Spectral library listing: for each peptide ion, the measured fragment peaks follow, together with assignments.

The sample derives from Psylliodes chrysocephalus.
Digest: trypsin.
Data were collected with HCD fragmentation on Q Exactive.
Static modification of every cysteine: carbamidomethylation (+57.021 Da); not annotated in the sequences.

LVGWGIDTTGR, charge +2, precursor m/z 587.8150
84.045 7
86.097 65 immonium L/I
101.071 11
120.081 15
129.102 8
136.076 6
147.113 6
155.082 10
159.092 22 immonium W
171.113 13 int GI
173.092 7
175.119 13 y(1)
185.165 100 a(2)
199.107 6
199.180 11
201.124 7
213.160 39 b(2)
216.114 15 int GW-28
226.119 9
244.109 15 int GW
270.181 12 b(3)
284.197 6
288.203 10
428.268 8
434.235 19 y(4)
480.269 10
488.284 8
528.794 7
537.801 22
549.262 23 y(5)
579.316 7
635.350 16
662.349 8 y(6)
719.368 68 y(7)
748.435 11
849.482 18
905.445 12 y(8)
962.468 80 y(9)
977.542 13
1061.547 7
ID confidence: confident

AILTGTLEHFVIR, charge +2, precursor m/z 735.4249
120.081 43 immonium F
129.102 28
136.076 28
157.133 94 a(2)
173.128 20
175.119 40 y(1)
185.128 100 b(2)
187.144 17 int LT-28
201.123 53
215.139 30 int LT
219.149 21
221.128 37
233.164 19
249.123 46
261.157 24
262.151 17
263.106 20
298.212 31 b(3)
314.207 39
370.170 21
519.252 27
534.340 17 y(4)
536.299 26 y(9)^2
586.824 61 y(10)^2
618.319 42
634.360 23 y(11)-18^2
643.367 79 y(11)^2
671.402 43 y(5)
681.853 26
726.427 17 precursor-18^2
731.402 31
800.438 33 y(6)
894.469 51
913.528 29 y(7)
993.535 17
1014.573 21 y(8)
1042.554 39
1071.594 69 y(9)
1172.643 86 y(10)
1285.724 41 y(11)
ID confidence: confident